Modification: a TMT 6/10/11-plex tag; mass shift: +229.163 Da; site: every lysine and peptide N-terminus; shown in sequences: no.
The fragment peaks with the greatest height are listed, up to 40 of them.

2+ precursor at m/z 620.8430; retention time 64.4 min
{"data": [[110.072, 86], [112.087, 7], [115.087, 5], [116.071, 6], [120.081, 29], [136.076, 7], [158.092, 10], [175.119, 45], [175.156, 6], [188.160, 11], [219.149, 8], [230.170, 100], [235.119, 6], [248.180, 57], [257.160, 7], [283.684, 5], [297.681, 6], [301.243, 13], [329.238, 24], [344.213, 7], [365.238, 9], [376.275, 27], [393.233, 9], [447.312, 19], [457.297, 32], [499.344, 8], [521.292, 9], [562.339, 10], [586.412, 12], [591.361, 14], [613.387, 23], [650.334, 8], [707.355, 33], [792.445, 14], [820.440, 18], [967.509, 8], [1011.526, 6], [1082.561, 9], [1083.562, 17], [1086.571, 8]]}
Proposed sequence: YQEGIFVR
Estimated confidence: 0.99
Could also be: n/a
Mods: only the fixed ones
Chemical formula: C55[13C]4H90N13[15N]O15
Theoretical neutral mass: 1239.6815 Da
Error: -8.1 ppm
Explained intensity: 44%
Backbone bonds with an ion: 7 of 7
Source protein: Titin (TTN, A0A5F5PKC5)
Protein positions: 31032-31039
Taxon: Equus caballus
Neutral mass: 1239.671 Da
Stretches of unproven order: none
Annotation:
112.09	Imm-R-NH3
120.08	Imm-F
136.08	Imm-Y
158.09	y1-NH3
175.12	y1
230.17	whole tag
257.16	y2-NH3
365.24	a1
393.23	b1
521.29	b2
591.36	y5
650.33	b3
707.36	b4
792.45	a5
820.44	b5
967.51	b6

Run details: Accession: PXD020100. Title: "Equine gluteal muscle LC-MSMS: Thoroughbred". The sample was sourced from Equus caballus. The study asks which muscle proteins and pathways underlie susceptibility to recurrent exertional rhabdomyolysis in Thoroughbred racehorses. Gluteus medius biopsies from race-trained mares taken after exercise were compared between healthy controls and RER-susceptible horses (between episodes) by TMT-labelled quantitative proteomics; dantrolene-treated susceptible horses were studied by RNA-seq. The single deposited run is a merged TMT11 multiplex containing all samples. The sample: strain: Thoroughbred; material: gluteus medius muscle; mixed groups: 5 RER-susceptible and 5 control horses in one TMT11 multiplex. The proteins underwent trypsin digestion. MS used: Q Exactive HF.